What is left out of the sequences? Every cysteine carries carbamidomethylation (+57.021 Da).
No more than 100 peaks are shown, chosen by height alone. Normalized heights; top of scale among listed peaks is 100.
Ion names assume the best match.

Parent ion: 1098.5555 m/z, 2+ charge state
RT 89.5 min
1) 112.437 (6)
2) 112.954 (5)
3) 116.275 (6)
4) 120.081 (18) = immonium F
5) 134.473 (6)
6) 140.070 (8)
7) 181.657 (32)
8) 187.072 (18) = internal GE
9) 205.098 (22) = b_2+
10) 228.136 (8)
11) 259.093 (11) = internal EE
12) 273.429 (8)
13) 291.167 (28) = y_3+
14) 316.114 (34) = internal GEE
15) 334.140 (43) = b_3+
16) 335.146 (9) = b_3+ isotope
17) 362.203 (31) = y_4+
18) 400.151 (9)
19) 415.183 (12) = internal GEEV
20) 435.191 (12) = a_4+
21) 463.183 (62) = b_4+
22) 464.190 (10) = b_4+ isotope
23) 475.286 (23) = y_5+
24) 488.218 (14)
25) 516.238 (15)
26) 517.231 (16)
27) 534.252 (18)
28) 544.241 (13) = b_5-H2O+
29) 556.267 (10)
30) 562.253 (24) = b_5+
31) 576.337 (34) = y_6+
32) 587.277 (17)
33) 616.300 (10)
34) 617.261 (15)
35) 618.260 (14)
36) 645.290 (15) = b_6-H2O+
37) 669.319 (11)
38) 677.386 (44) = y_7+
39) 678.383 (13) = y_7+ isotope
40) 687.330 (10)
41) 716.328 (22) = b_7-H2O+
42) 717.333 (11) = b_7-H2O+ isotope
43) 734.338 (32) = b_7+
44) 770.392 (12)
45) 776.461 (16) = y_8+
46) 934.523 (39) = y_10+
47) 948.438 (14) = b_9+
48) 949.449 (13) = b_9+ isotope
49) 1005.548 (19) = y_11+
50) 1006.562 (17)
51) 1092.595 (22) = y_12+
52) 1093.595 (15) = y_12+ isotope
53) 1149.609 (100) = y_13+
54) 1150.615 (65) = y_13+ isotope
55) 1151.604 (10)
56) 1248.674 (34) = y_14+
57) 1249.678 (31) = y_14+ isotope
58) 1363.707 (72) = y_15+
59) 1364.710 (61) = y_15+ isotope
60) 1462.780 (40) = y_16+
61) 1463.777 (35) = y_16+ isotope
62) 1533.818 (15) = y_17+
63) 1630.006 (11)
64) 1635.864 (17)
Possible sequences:
#1 FGEEVTAVDVGSAGTVTTLASGK: 0.99
Molecular formula: C94H154N24O36
Monoisotopic mass: 2195.0958 Da
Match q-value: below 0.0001
Source protein: Probable soluble pyridine nucleotide transhydrogenase (sthA, P9WHH5)
Order taken from the database: F1-G2, G14-T15, S21-K23

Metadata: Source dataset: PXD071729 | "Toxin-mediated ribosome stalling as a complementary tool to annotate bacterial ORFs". The specimen is from Mycobacterium tuberculosis H37Rv. Enzyme: trypsin. Acquisition was done on Orbitrap Eclipse.